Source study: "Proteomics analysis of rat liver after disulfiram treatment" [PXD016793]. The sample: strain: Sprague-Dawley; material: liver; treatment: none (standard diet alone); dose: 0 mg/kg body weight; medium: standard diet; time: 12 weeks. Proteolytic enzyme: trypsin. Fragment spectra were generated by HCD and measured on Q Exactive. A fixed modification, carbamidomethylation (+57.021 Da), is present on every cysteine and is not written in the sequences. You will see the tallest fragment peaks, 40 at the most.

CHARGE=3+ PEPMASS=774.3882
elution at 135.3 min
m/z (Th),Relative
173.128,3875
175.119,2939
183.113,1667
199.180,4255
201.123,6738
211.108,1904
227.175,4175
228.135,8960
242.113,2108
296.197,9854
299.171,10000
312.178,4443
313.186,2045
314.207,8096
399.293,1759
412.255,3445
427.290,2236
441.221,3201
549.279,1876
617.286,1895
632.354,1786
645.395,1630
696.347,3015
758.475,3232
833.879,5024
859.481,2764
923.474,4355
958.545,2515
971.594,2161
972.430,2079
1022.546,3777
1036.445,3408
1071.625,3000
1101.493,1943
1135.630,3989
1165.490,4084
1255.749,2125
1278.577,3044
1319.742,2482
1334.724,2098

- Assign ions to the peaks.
  175.119	y1
312.178	y2
441.221	y3
1036.445	y8
1165.490	y9
1278.577	y10
833.879	y14++
201.123	b2
314.207	b3
427.290	b4
1101.493	y9-CH4SO
183.113	b2-H2O
296.197	b3-H2O
173.128	a2
399.293	a4
199.180	int LL-CO
227.175	int LL
242.113	int PGS

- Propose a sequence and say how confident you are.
  #1 ISLLLDPGSFLESDM[Oxidation]FVEHR [99%]
Probably co-isolated: LTTDFNVIVQALSK [z=2] - y6 645.395, y7 758.475, y9 971.594, y12 1334.724